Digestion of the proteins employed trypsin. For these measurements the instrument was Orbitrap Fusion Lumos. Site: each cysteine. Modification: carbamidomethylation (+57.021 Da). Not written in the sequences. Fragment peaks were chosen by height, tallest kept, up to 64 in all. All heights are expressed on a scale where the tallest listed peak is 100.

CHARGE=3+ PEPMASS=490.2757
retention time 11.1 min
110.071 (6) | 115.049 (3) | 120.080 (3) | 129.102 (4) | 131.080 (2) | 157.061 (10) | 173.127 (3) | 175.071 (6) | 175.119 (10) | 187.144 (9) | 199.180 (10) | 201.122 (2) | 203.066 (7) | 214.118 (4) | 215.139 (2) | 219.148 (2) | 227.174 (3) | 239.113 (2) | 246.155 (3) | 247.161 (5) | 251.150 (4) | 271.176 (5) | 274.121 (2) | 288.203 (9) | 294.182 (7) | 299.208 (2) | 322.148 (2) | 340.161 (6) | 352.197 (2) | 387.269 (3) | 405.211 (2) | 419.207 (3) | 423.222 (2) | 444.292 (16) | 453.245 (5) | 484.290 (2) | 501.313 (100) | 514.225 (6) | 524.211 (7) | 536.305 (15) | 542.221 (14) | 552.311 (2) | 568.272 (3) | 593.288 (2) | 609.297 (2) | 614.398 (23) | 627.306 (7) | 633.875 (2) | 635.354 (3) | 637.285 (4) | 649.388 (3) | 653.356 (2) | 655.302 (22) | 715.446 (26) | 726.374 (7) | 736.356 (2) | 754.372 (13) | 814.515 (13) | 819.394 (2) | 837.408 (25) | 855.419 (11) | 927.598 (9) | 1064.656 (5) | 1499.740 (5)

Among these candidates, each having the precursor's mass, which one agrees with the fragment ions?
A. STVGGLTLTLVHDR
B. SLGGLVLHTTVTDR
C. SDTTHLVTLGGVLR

It's C: SDTTHLVTLGGVLR.

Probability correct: 99%
Assignments: 110.071 = imm H, 115.049 = GG internal, 173.127 = VT-CO internal, 175.071 = a2, 175.119 = y1, 187.144 = TL-CO internal, 201.122 = VT internal, 203.066 = b2, 214.118 = GGV internal, 215.139 = TL internal, 239.113 = TH internal, 251.150 = HL internal, 271.176 = y2-NH3, 288.203 = y2, 322.148 = TTH-H2O internal, 340.161 = TTH internal, 352.197 = THL internal, 387.269 = y3, 419.207 = b8-H2O^2, 444.292 = y4, 453.245 = TTHL internal, 484.290 = y5-NH3, 501.313 = y5, 514.225 = a5, 524.211 = b5-H2O, 542.221 = b5, 614.398 = y6, 627.306 = a6, 633.875 = y12^2, 655.302 = b6, 715.446 = y7, 726.374 = a7, 736.356 = b7-H2O, 754.372 = b7, 814.515 = y8, 837.408 = b8-H2O, 855.419 = b8, 927.598 = y9, 1064.656 = y10